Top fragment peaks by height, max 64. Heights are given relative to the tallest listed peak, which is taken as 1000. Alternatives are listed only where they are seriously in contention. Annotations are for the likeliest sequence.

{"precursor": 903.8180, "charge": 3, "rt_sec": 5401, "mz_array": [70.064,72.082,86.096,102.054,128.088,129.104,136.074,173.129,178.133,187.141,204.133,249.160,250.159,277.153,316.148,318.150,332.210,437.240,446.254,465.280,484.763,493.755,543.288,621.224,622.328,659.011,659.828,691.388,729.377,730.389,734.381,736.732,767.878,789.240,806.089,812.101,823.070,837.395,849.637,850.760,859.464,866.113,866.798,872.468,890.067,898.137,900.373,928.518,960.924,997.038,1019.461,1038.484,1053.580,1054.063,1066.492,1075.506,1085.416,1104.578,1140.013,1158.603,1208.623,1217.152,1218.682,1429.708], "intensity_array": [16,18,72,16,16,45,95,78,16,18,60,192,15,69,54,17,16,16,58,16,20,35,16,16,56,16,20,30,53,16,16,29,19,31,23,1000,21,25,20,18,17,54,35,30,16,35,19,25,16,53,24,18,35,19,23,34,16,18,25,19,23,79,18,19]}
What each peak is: 204.133 -> y2, 446.254 -> y4, 729.377 -> y7, 493.755 -> y9++, 543.288 -> y10++, 622.328 -> y12++, 1429.708 -> y14, 928.518 -> y18++, 997.038 -> y19++, 1053.580 -> y20++, 1217.152 -> y23++, 866.113 -> y24+++, 277.153 -> b2, 316.148 -> y3-NH3, 484.763 -> y9-H2O++, 1208.623 -> y23-NH3++, 249.160 -> a2, 898.137 -> precursor-NH3+++, 465.280 -> int(TIHI), 70.064 -> imm. P, 72.082 -> imm. V, 86.096 -> imm. L/I, 102.054 -> imm. E, 136.074 -> imm. Y
Best hit: LYPETIHIVTLADTGVEKPADLEGK
Confidence in the match: good
Modifications: none
Theoretical neutral mass: 2708.4273 Da
Protein's organism: Haloferax mediterranei
Measured neutral mass: 2708.432 Da
Termini: one end was not made by the enzyme
Residues whose order the peaks leave open: P3-T5, I8-L11, A12-D13, T14-G15, E17-K18, P19-D21, L22-E23, G24-K25

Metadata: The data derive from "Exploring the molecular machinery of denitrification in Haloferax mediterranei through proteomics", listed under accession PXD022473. The biological material was derived from Haloferax mediterranei ATCC 33500. Sample conditions: strain: R-4 (ATCC 33500); material: membrane fraction (detergent micelles); genotype: wild type; treatment: anaerobic with 50 mM nitrate (denitrifying); time: 6 days anaerobic incubation; medium: 20% salt water with 0.5% yeast extract; extract: Triton X-100 solubilised membrane proteins; method: reversed-phase peptide LC, positive ESI QTOF, Auto MS/MS. For digestion, trypsin was used. Fragmentation technique: CID.